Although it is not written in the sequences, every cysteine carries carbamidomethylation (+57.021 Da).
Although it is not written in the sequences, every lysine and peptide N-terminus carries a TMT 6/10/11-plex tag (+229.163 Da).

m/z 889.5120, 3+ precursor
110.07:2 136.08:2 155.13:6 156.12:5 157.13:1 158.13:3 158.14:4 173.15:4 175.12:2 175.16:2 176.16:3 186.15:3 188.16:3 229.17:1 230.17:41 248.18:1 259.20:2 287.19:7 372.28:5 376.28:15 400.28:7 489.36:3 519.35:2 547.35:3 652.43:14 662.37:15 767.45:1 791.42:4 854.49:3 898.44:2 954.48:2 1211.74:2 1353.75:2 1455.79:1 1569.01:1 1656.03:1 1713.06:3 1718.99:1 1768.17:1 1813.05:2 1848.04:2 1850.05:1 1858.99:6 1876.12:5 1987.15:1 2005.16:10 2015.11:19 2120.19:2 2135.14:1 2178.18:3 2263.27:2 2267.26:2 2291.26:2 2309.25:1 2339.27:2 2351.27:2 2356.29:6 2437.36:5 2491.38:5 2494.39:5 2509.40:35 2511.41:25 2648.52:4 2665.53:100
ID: GLFDEYGSKKSDYIK (confidence 99%)
PTMs: only the fixed ones
Chemical formula: C112[13C]16H200N22[15N]4O34
Calculated mass: 2665.5138 Da
Cleavages seen: 14 of 14
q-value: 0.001
Measured neutral mass: 2665.514 Da
Peaks accounted for: 136.08 Y immonium | 230.17 cleaved tag | 259.20 a1+ | 287.19 b1+ | 372.28 a2+ | 376.28 y1+ | 400.28 b2+ | 489.36 y2+ | 519.35 a3+ | 547.35 b3+ | 652.43 y3+ | 662.37 b4+ | 767.45 y4+ | 791.42 b5+ | 854.49 y5+ | 954.48 b6+ | 1211.74 y6+ | 1455.79 b9+ | 1569.01 y7+ | 1656.03 y8+ | 1713.06 y9+ | 1813.05 b10+ | 1876.12 y10+ | 1987.15 y11-H2O+ | 2005.16 y11+ | 2015.11 b12+ | 2120.19 y12+ | 2178.18 b13+ | 2263.27 a14+ | 2267.26 y13+ | 2291.26 b14+

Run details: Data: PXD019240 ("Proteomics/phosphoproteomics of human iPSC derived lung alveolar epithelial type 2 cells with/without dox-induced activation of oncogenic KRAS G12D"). The sample originates from Homo sapiens. The sample: strain: iPSC line with NKX2-1 GFP and SFTPC tdTomato reporters; material: iPSC-derived alveolar epithelial type 2 cells; genotype: doxycycline-inducible KRAS G12D in AAVS1; extract: whole proteome; tmt mix: doxycycline vs vehicle. The digest was prepared with trypsin. Instrument of acquisition: Q Exactive HF-X. The software merged each recognised isotope cluster into one peak at charge 1.